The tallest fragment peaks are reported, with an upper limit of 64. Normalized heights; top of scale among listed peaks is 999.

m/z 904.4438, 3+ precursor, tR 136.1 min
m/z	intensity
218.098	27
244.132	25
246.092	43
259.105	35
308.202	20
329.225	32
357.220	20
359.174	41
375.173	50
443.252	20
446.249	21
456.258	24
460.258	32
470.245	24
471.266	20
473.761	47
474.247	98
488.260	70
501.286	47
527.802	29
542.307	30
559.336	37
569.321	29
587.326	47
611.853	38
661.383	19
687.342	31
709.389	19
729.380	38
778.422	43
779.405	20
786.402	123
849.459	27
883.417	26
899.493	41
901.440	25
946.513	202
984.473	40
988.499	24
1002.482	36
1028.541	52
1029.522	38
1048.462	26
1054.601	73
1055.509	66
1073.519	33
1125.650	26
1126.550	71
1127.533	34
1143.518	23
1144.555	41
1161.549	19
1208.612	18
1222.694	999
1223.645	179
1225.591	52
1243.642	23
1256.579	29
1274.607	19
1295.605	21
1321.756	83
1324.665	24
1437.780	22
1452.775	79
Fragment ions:
ion	m/z
y7	778.422
y8	849.459
y9	946.513
y9++	473.761
b9	988.499
Leading candidate: MAPPIYTDVLEFDDGTPATMSQIAK 0.60
Neutral mass: 2710.310 Da

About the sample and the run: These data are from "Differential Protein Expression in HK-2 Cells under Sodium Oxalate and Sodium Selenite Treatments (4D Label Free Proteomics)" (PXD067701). This one is from Homo sapiens. Sample conditions: strain: HK-2; material: cells; treatment: sodium oxalate. Digestion: trypsin. Spectra were recorded on Q Exactive using HCD fragmentation.